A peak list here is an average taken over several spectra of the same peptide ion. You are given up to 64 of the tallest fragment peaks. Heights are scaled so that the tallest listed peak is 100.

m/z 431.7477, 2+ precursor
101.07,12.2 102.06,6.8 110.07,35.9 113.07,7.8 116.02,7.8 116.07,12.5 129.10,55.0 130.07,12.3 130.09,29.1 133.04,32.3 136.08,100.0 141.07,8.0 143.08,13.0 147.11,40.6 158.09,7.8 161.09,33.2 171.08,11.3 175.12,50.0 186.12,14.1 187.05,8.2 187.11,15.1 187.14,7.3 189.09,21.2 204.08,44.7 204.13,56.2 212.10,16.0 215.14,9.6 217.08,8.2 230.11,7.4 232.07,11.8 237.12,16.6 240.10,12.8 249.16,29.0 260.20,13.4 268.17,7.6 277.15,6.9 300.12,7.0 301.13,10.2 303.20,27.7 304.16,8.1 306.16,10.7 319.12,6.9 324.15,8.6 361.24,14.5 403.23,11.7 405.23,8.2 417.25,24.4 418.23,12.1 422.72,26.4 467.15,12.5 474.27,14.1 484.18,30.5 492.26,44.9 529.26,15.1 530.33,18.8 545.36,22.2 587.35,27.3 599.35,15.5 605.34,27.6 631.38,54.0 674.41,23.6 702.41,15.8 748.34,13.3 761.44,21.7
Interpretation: TSELATLK (confidence 99%)
Calculated mass: 861.4807 Da
Share of listed intensity explained: 23%
Labelled peaks:
101.07,12.2(unknown) 102.06,6.8(E immonium) 110.07,35.9(unknown) 113.07,7.8(unknown) 116.02,7.8(unknown) 116.07,12.5(unknown) 129.10,55.0(y1-H2O) 130.07,12.3(unknown) 130.09,29.1(y1-NH3) 133.04,32.3(unknown) 136.08,100.0(unknown) 141.07,8.0(unknown) 143.08,13.0(unknown) 147.11,40.6(y1) 158.09,7.8(unknown) 161.09,33.2(a2) 171.08,11.3(b2-H2O) 175.12,50.0(unknown) 186.12,14.1(unknown) 187.05,8.2(unknown) 187.11,15.1(unknown) 187.14,7.3(unknown) 189.09,21.2(b2) 204.08,44.7(unknown) 204.13,56.2(unknown) 212.10,16.0(unknown) 215.14,9.6(unknown) 217.08,8.2(unknown) 230.11,7.4(unknown) 232.07,11.8(unknown) 237.12,16.6(unknown) 240.10,12.8(unknown) 249.16,29.0(unknown) 260.20,13.4(y2) 268.17,7.6(unknown) 277.15,6.9(unknown) 300.12,7.0(b3-H2O) 301.13,10.2(unknown) 303.20,27.7(unknown) 304.16,8.1(unknown) 306.16,10.7(unknown) 319.12,6.9(unknown) 324.15,8.6(unknown) 361.24,14.5(y3) 403.23,11.7(unknown) 405.23,8.2(unknown) 417.25,24.4(unknown) 418.23,12.1(unknown) 422.72,26.4(unknown) 467.15,12.5(unknown) 474.27,14.1(unknown) 484.18,30.5(unknown) 492.26,44.9(unknown) 529.26,15.1(unknown) 530.33,18.8(unknown) 545.36,22.2(y5) 587.35,27.3(unknown) 599.35,15.5(unknown) 605.34,27.6(unknown) 631.38,54.0(unknown) 674.41,23.6(y6) 702.41,15.8(unknown) 748.34,13.3(unknown) 761.44,21.7(y7)

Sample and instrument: Sample organism: Escherichia coli. Fragmented using HCD.